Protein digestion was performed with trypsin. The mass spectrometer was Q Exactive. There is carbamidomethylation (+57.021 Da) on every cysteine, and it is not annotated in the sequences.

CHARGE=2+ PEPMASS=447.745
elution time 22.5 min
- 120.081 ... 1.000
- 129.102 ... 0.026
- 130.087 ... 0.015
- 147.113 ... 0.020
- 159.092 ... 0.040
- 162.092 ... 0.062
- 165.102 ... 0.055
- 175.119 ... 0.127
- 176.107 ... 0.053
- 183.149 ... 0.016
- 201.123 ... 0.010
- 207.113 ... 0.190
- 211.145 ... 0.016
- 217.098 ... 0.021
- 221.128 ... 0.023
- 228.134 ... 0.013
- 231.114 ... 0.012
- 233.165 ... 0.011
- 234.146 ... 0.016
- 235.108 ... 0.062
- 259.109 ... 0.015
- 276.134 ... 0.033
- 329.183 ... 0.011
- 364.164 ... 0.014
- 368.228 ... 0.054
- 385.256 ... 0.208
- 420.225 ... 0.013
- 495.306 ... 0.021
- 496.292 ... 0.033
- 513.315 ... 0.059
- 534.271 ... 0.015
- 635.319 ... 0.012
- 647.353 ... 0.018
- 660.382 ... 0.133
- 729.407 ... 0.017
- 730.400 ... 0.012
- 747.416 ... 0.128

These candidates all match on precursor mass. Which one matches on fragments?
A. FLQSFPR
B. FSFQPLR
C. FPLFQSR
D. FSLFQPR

(B)

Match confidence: 99%
Assignments: 175.119 y1+, 385.256 y3+, 513.315 y4+, 660.382 y5+, 747.416 y6+, 235.108 b2+, 368.228 y3-NH3+, 495.306 y4-H2O+, 496.292 y4-NH3+, 729.407 y6-H2O+, 217.098 b2-H2O+, 364.164 b3-H2O+, 207.113 a2+, 183.149 int(PL-CO), 211.145 int(PL), 276.134 int(FQ), 120.081 imm. F